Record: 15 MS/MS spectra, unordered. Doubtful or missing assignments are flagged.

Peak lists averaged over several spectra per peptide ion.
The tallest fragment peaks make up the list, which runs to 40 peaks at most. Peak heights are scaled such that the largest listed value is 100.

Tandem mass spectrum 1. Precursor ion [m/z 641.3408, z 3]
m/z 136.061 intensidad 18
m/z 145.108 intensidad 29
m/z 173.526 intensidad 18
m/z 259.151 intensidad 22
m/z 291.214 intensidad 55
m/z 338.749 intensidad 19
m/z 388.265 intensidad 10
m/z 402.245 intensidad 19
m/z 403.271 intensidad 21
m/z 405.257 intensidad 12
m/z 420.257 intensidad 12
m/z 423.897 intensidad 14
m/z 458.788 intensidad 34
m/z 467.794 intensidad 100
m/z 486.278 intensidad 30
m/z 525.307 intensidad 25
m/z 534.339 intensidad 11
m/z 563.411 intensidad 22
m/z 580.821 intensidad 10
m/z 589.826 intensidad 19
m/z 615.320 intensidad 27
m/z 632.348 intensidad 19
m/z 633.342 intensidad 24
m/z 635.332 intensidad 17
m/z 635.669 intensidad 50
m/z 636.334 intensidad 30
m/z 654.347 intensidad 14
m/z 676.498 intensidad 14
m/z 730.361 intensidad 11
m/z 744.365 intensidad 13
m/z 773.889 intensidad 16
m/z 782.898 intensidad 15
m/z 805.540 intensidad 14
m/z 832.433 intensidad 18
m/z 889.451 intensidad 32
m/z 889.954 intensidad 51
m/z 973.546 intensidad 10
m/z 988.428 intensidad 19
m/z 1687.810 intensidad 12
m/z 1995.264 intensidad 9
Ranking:
#1 (+144.10)-NVQEEEDEELK(+144.10)K(+144.10) [almost certain, 99%]
Peak identities: {"y1+": 291.214, "y2+": 563.411, "y3+": 676.498, "y3++": 338.749, "y4+": 805.540, "y4++": 403.271, "y5++": 467.794, "y6++": 525.307, "y7++": 589.826, "y8++": 654.347, "y10++": 782.898, "y11++": 832.433, "b1+": 259.151, "b3+": 486.278, "b4+": 615.320, "b5+": 744.365, "b7+": 988.428, "y5-H2O++": 458.788, "y7-H2O++": 580.821, "y10-H2O++": 773.889, "precursor-H2O+++": 635.332, "precursor-NH3+++": 635.669, "intact tag": 145.108}

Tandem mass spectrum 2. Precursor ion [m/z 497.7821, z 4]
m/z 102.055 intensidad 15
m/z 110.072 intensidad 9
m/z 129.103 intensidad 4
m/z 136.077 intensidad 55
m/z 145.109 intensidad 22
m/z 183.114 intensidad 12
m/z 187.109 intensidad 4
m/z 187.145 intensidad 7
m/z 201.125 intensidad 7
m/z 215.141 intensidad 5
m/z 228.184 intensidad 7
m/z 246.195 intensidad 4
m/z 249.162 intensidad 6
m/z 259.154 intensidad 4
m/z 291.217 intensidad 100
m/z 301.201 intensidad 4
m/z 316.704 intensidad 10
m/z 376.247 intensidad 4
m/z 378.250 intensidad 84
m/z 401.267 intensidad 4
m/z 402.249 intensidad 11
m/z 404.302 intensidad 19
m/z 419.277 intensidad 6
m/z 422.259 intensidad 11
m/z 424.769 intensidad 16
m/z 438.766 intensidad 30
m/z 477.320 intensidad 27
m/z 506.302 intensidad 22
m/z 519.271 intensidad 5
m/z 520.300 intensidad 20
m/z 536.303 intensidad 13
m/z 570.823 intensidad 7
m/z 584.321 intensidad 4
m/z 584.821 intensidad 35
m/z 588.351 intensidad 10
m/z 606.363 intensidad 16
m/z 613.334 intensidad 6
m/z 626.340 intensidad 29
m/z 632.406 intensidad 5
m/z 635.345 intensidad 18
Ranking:
#1 (+144.10)-NTK(+144.10)PFYETIEVSK(+144.10) [almost certain, 99%]
Peak identities: {"y1+": 291.217, "y2+": 378.250, "y3+": 477.320, "y4+": 606.363, "b1+": 259.154, "b3+": 632.406, "b3++": 316.704, "b5++": 438.766, "b6++": 520.300, "b7++": 584.821, "b8++": 635.345, "y4-H2O+": 588.351, "b8-H2O++": 626.340, "int(VS)": 187.109, "int(TI-CO)": 187.145, "int(TI)": 215.141, "immonium E": 102.055, "immonium Y": 136.077, "intact tag": 145.109}

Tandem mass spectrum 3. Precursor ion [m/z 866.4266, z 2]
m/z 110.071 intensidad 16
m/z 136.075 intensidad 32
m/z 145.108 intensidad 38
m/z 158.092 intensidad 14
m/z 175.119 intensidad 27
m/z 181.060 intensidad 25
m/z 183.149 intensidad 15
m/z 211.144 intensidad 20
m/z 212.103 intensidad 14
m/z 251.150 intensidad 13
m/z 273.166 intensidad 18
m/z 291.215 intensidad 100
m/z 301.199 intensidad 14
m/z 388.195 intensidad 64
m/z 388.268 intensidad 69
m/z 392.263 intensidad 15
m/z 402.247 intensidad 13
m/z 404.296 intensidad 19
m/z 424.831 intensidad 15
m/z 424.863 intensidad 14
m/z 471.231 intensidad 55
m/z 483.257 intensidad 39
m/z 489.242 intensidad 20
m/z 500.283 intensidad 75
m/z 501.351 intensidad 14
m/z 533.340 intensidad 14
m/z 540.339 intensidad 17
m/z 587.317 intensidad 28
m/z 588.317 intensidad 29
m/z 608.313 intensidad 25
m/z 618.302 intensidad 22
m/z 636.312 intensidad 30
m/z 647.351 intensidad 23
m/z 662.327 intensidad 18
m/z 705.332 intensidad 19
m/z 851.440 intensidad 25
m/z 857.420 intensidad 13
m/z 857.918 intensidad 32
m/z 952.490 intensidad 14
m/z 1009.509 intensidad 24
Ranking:
#1 (+144.10)-QDTFSGTGFFPLDR [almost certain, 99%]
Peak identities: {"y1+": 175.119, "y4+": 500.283, "y5+": 647.351, "y7+": 851.440, "y8+": 952.490, "y9+": 1009.509, "b1+": 273.166, "b2+": 388.195, "b3+": 489.242, "b4+": 636.312, "y1-NH3+": 158.092, "y4-NH3+": 483.257, "b3-H2O+": 471.231, "b4-H2O+": 618.302, "b5-H2O+": 705.332, "a4+": 608.313, "precursor-H2O++": 857.420, "precursor-NH3++": 857.918, "int(PL-CO)": 183.149, "int(PL)": 211.144, "intact tag": 145.108}

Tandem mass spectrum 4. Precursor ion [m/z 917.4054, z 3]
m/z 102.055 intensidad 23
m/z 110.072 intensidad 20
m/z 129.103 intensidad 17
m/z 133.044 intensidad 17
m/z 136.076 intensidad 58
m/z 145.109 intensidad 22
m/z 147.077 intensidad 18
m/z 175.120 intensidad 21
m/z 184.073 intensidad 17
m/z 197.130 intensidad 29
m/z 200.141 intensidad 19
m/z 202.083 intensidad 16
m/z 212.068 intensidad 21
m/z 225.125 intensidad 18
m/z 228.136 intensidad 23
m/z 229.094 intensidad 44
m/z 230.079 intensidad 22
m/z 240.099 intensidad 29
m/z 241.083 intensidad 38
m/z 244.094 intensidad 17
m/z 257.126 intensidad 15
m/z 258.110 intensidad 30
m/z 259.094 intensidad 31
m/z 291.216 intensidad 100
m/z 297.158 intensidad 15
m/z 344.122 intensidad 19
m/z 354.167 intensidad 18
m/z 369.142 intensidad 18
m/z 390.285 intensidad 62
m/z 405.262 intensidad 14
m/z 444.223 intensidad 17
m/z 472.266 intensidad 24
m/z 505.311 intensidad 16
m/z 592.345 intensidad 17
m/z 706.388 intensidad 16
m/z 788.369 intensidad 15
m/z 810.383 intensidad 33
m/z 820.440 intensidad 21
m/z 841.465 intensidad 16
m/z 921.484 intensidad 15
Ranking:
#1 (+144.10)-NNVSNDC(+57.02)VNNSDC(+57.02)NSAYYNILR [about even, 60%]
Peak identities: {"y1+": 175.120, "y6+": 841.465, "b3+": 472.266, "b6+": 788.369, "immonium C(cam)": 133.044, "immonium Y": 136.076, "intact tag": 145.109}

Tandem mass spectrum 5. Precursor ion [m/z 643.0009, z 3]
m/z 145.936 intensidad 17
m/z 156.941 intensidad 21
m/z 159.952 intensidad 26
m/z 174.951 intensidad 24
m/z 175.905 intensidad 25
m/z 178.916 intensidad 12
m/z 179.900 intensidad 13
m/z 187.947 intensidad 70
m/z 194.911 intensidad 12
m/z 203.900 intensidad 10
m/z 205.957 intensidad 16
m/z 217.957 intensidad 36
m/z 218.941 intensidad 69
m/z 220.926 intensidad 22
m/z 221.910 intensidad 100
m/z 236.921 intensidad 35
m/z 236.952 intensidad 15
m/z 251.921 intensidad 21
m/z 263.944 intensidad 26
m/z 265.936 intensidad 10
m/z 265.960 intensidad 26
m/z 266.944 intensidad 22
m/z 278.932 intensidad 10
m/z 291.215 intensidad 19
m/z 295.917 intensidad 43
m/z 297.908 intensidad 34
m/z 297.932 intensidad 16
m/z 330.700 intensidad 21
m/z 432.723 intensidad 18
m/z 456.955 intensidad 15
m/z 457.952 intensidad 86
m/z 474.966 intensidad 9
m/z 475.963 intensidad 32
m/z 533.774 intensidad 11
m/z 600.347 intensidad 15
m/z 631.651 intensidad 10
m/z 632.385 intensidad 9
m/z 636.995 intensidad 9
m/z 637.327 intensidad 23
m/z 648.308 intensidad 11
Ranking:
#1 (+144.10)-QK(+144.10)DEYNNDNNIK(+144.10) [highly likely, 90%]
Peak identities: {"y1+": 291.215, "y4+": 632.385, "b3++": 330.700, "b6++": 533.774, "b8++": 648.308, "precursor-H2O+++": 636.995, "precursor-NH3+++": 637.327}

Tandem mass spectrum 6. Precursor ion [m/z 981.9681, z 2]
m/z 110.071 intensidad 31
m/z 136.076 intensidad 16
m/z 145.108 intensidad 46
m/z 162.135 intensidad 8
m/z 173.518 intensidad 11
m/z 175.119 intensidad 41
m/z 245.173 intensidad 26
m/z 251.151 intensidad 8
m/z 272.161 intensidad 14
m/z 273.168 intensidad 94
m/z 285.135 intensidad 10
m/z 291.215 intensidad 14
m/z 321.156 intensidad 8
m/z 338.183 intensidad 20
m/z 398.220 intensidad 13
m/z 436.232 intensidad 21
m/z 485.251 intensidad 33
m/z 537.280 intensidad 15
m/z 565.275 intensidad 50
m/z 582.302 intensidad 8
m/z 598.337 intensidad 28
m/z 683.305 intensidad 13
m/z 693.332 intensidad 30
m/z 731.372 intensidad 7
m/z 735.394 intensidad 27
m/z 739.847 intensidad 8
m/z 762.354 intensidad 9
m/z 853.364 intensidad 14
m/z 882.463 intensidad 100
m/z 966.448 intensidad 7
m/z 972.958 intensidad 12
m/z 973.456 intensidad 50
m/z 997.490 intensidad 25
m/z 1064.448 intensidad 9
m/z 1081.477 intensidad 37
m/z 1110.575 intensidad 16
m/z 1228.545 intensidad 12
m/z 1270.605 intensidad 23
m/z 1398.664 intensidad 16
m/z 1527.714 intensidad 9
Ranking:
#1 (+144.10)-QYEQC(+57.02)LDFHLFYR [almost certain, 99%]
Peak identities: {"y1+": 175.119, "y2+": 338.183, "y3+": 485.251, "y4+": 598.337, "y5+": 735.394, "y6+": 882.463, "y7+": 997.490, "y8+": 1110.575, "y9+": 1270.605, "y10+": 1398.664, "y11+": 1527.714, "b1+": 273.168, "b2+": 436.232, "b3+": 565.275, "b4+": 693.332, "b5+": 853.364, "b6+": 966.448, "b7+": 1081.477, "b8+": 1228.545, "b9++": 683.305, "b10++": 739.847, "y2-NH3+": 321.156, "b7-NH3+": 1064.448, "a1+": 245.173, "a3+": 537.280, "precursor-H2O++": 972.958, "precursor-NH3++": 973.456, "int(HL)": 251.151, "int(FH)": 285.135, "int(FHL)": 398.220, "immonium H": 110.071, "immonium Y": 136.076, "intact tag": 145.108}

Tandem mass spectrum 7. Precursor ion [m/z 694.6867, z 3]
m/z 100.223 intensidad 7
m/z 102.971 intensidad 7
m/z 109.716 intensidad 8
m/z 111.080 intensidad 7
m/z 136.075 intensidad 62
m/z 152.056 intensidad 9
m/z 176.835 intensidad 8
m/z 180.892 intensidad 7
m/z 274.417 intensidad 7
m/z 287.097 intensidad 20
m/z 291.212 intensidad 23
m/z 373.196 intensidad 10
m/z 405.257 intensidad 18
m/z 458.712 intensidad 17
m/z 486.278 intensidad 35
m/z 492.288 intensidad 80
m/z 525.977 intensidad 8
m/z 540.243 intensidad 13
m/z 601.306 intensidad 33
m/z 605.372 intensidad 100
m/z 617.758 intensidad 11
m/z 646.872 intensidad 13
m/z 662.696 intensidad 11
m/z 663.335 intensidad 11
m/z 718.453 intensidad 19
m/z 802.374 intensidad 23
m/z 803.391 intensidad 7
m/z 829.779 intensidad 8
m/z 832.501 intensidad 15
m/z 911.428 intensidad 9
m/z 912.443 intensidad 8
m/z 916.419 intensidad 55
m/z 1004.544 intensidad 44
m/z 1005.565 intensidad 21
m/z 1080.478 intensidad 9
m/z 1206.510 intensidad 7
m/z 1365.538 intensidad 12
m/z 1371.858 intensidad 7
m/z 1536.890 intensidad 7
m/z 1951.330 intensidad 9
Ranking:
#1 (+144.10)-NNIDSNNYNGNILSNK(+144.10) [almost certain, 99%]
Peak identities: {"y1+": 291.212, "y2+": 405.257, "y3+": 492.288, "y4+": 605.372, "y5+": 718.453, "y6+": 832.501, "y15++": 912.443, "b2+": 373.196, "b3+": 486.278, "b4+": 601.306, "b6+": 802.374, "b7+": 916.419, "immonium Y": 136.075, "b6+ isotope": 803.391}

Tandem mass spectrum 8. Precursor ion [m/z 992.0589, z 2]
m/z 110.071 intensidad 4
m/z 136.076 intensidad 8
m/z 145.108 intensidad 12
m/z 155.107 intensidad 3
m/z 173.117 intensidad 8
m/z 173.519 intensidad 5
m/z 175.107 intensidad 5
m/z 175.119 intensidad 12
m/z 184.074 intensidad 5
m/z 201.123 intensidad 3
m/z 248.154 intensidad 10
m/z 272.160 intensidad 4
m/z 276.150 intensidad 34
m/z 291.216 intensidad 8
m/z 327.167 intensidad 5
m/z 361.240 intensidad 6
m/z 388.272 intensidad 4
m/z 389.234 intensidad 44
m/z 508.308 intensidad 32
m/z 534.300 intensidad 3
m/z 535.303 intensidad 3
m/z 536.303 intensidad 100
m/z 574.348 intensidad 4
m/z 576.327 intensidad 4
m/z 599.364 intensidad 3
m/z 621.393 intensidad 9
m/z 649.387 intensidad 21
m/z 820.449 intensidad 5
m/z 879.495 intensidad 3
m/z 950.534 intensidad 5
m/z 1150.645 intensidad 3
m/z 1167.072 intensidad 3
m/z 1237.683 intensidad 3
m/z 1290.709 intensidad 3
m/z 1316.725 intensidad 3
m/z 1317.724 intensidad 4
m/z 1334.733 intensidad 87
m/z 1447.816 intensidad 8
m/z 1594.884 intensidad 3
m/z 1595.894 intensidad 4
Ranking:
#1 (+144.10)-MIFIPSSIAFLTTLER [almost certain, 99%]
Peak identities: {"y1+": 175.119, "y7+": 879.495, "y8+": 950.534, "y10+": 1150.645, "y11+": 1237.683, "y12+": 1334.733, "y13+": 1447.816, "y14+": 1594.884, "b1+": 276.150, "b2+": 389.234, "b3+": 536.303, "b4+": 649.387, "y12-H2O+": 1316.725, "a1+": 248.154, "a2+": 361.240, "a3+": 508.308, "a4+": 621.393, "int(SI)": 201.123, "int(SIA)": 272.160, "intact tag": 145.108, "y12-H2O+ isotope": 1317.724, "y14+ isotope": 1595.894}

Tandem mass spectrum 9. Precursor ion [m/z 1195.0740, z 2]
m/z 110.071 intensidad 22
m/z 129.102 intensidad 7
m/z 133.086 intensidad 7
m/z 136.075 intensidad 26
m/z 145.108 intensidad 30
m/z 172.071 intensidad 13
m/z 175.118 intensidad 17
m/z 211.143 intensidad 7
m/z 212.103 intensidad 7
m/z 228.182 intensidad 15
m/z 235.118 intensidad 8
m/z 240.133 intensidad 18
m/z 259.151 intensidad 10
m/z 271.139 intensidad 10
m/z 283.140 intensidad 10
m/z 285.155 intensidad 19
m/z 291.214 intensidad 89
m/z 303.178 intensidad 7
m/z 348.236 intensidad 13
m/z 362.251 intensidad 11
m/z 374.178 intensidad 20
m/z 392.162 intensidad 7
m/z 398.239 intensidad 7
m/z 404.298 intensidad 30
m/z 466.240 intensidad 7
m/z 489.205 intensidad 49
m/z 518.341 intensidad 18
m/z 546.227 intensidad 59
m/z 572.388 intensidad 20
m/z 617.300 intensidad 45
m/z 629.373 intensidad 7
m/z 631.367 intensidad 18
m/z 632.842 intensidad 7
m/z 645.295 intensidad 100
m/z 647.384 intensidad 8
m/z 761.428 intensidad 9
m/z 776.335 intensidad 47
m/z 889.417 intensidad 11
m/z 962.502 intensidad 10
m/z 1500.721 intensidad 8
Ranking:
#1 (+144.10)-NDDGVMLPMYFSNNENIK(+144.10) [almost certain, 99%]
Peak identities: {"y1+": 291.214, "y2+": 404.298, "y3+": 518.341, "y4+": 647.384, "y5+": 761.428, "y7+": 962.502, "y11+": 1500.721, "b1+": 259.151, "b2+": 374.178, "b3+": 489.205, "b4+": 546.227, "b5+": 645.295, "b6+": 776.335, "b7+": 889.417, "y4-H2O+": 629.373, "a5+": 617.300, "int(LP)": 211.143, "int(PMY)": 392.162, "immonium Y": 136.075, "intact tag": 145.108}

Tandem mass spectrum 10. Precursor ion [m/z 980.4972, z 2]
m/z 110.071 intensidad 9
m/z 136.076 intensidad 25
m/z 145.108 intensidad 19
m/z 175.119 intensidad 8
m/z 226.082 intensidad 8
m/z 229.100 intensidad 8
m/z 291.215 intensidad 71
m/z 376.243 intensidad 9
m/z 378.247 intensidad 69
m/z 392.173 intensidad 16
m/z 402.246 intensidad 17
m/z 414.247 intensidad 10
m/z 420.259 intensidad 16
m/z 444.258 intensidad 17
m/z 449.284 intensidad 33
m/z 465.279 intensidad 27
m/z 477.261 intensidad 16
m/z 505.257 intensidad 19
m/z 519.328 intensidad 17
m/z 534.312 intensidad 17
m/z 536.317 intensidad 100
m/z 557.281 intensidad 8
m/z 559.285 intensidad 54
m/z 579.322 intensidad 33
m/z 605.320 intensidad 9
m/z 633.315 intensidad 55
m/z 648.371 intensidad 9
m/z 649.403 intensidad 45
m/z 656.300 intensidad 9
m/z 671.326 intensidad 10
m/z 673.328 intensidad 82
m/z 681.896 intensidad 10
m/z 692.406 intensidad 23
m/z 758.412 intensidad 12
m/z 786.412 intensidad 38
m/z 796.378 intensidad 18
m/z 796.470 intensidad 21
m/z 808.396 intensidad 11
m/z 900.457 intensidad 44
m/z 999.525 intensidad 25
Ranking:
#1 (+144.10)-SC(+57.02)IQYMNNILNSSK(+144.10) [almost certain, 99%]
Peak identities: {"y1+": 291.215, "y2+": 378.247, "y3+": 465.279, "y4+": 579.322, "y5+": 692.406, "b2+": 392.173, "b3+": 505.257, "b4+": 633.315, "b5+": 796.378, "a3+": 477.261, "a4+": 605.320, "immonium Y": 136.076, "intact tag": 145.108}

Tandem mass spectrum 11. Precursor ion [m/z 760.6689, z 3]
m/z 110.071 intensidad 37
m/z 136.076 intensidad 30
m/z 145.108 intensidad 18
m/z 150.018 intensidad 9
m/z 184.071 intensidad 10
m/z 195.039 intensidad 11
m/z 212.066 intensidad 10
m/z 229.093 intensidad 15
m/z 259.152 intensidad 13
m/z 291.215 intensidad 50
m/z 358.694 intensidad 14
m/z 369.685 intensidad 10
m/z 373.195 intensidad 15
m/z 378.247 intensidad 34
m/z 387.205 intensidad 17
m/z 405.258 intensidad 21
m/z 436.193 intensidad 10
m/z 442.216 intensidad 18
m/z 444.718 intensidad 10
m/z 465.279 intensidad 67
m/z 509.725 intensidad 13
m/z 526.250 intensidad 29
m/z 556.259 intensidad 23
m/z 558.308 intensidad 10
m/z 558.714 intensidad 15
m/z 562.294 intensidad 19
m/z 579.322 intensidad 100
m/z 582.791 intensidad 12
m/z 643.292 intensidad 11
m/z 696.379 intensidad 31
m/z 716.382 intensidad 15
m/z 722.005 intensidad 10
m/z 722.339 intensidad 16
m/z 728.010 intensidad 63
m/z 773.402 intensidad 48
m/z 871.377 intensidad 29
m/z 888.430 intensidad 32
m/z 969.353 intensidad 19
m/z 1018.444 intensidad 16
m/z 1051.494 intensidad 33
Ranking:
#1 (+144.10)-NNS(+79.97)NSNNFIYDGHNSSK(+144.10) [highly likely, 85%]
#2 (+144.10)-NNSNS(+79.97)NNFIYDGHNSSK(+144.10) [less likely, 10%]
Peak identities for the leading candidate: {"y1+": 291.215, "y2+": 378.247, "y3+": 465.279, "y4+": 579.322, "y5+": 716.382, "y5++": 358.694, "y6+": 773.402, "y6++": 387.205, "y7+": 888.430, "y7++": 444.718, "y8+": 1051.494, "y8++": 526.250, "y9++": 582.791, "b1+": 259.152, "b2+": 373.195, "b7+": 969.353, "y4-NH3+": 562.294, "b3-H3PO4+": 442.216, "b4-H3PO4+": 556.259, "b5-H3PO4+": 643.292, "b7-H3PO4+": 871.377, "b8-H3PO4+": 1018.444, "precursor-H3PO4+++": 728.010, "int(NN)": 229.093, "immonium H": 110.071, "immonium Y": 136.076, "intact tag": 145.108}

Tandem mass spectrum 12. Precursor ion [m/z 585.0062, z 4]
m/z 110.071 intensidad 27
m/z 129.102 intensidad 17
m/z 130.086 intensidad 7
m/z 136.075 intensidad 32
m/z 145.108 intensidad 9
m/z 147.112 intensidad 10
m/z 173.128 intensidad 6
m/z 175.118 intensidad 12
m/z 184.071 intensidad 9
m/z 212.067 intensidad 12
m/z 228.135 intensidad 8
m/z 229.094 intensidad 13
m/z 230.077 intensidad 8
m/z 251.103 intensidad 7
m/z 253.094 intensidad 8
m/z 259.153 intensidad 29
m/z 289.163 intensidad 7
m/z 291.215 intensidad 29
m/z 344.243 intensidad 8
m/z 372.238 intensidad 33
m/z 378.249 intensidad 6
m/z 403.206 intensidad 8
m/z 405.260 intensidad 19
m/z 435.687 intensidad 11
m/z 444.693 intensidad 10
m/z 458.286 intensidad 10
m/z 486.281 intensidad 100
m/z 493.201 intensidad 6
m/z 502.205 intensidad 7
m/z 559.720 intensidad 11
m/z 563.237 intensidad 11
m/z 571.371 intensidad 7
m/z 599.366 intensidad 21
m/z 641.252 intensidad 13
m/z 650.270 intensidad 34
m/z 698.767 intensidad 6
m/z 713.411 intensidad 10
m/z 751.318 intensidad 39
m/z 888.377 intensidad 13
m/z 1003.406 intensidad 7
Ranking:
#1 (+144.10)-NININNNDYDDHTSC(+57.02)NNR [almost certain, 99%]
Peak identities: {"y1+": 175.118, "y2+": 289.163, "y3+": 403.206, "y4+": 563.237, "y5+": 650.270, "y6+": 751.318, "y7+": 888.377, "y7++": 444.693, "y8+": 1003.406, "y8++": 502.205, "y9++": 559.720, "y10++": 641.252, "y11++": 698.767, "b1+": 259.153, "b2+": 372.238, "b3+": 486.281, "b4+": 599.366, "b5+": 713.411, "y7-H2O++": 435.687, "y8-H2O++": 493.201, "a2+": 344.243, "a3+": 458.286, "a4+": 571.371, "int(IN)": 228.135, "int(NN)": 229.094, "int(ND)": 230.077, "int(DH)": 253.094, "immonium H": 110.071, "immonium Y": 136.075, "intact tag": 145.108}

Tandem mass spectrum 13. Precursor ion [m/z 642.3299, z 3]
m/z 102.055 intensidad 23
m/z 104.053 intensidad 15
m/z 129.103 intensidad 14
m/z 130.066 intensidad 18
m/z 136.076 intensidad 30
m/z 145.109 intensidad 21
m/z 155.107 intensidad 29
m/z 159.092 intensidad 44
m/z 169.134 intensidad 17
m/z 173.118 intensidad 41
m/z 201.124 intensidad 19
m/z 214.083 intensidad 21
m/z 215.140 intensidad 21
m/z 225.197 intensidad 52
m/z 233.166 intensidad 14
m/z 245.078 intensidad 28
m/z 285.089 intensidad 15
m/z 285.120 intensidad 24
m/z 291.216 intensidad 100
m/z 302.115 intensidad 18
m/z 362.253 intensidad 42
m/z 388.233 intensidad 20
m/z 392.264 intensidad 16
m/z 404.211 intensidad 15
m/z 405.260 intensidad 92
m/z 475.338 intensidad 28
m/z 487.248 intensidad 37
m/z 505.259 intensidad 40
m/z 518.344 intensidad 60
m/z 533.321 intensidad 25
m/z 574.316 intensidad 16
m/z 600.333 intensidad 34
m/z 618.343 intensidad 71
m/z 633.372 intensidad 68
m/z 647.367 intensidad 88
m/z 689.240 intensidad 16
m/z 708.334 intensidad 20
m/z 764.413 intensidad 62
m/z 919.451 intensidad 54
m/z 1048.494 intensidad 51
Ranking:
#1 (+144.10)-MQTLWDEIMDINK(+144.10) [almost certain, 99%]
Peak identities: {"y1+": 291.216, "y2+": 405.260, "y3+": 518.344, "y4+": 633.372, "y5+": 764.413, "b2+": 404.211, "b3+": 505.259, "b4+": 618.343, "b6+": 919.451, "b7+": 1048.494, "y2-NH3+": 388.233, "b3-H2O+": 487.248, "b4-H2O+": 600.333, "int(TL)": 215.140, "int(DE)": 245.078, "int(WD)": 302.115, "immonium E": 102.055, "immonium M": 104.053, "immonium W": 159.092, "intact tag": 145.109}

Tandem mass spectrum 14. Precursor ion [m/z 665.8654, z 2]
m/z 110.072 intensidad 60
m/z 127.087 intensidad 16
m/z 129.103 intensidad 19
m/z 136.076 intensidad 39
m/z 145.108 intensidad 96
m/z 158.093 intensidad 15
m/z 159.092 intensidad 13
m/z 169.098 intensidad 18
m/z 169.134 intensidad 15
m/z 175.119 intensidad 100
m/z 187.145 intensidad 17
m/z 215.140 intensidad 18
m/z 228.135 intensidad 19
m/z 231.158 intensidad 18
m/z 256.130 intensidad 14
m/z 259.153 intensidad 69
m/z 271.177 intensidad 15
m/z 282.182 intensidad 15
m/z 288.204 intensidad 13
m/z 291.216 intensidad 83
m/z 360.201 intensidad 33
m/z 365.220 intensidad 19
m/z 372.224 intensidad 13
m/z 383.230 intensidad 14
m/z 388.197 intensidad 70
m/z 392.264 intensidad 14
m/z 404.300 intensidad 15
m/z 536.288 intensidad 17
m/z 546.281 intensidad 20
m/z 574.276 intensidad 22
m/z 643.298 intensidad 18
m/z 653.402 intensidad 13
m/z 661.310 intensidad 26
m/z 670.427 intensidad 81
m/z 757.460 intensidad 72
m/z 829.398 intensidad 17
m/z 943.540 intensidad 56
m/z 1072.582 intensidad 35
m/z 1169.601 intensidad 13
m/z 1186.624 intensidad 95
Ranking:
#1 (+144.10)-NEWSPALTIR [almost certain, 99%]
Peak identities: {"y1+": 175.119, "y2+": 288.204, "y6+": 670.427, "y7+": 757.460, "y8+": 943.540, "y9+": 1072.582, "b1+": 259.153, "b2+": 388.197, "b3+": 574.276, "b4+": 661.310, "b6+": 829.398, "y1-NH3+": 158.093, "y2-NH3+": 271.177, "y3-NH3+": 372.224, "y6-NH3+": 653.402, "b4-H2O+": 643.298, "a1+": 231.158, "a2+": 360.201, "a3+": 546.281, "int(PA)": 169.098, "int(LT-CO)": 187.145, "int(LT)": 215.140, "int(SPA)": 256.130, "int(PAL)": 282.182, "int(PALT)": 383.230, "immonium W": 159.092, "intact tag": 145.108}

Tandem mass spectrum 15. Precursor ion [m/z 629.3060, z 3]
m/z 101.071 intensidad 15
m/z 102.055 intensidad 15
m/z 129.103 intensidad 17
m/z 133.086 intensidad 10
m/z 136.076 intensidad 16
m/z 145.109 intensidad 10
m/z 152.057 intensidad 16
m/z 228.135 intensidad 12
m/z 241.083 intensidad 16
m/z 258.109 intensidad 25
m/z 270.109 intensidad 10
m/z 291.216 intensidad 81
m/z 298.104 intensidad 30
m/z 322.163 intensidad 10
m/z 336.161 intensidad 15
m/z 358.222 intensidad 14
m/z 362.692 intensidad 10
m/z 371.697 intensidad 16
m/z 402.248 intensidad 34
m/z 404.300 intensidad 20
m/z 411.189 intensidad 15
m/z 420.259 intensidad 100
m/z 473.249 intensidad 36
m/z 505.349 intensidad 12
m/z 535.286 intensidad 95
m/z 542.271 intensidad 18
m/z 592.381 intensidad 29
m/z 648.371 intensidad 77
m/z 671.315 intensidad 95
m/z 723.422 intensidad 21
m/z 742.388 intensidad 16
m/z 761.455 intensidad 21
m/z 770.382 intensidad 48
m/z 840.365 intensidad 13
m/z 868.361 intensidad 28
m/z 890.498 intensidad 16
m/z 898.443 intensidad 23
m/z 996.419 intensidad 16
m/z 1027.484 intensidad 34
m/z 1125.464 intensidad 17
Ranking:
#1 (+144.10)-NVDS(+79.97)EVQEIIDEK(+144.10) [almost certain, 99%]
Peak identities: {"y1+": 291.216, "y2+": 420.259, "y3+": 535.286, "y4+": 648.371, "y5+": 761.455, "y6+": 890.498, "b2+": 358.222, "b3+": 473.249, "b6+": 868.361, "b7+": 996.419, "b8+": 1125.464, "y2-H2O+": 402.248, "b4-H3PO4+": 542.271, "b5-H3PO4+": 671.315, "b6-H3PO4+": 770.382, "b7-H3PO4+": 898.443, "b8-H3PO4+": 1027.484, "a6+": 840.365, "int(VQ)": 228.135, "int(QE)": 258.109, "immonium Q": 101.071, "immonium E": 102.055, "intact tag": 145.109}

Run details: Sample origin: Plasmodium falciparum. Peptide fragmentation: HCD.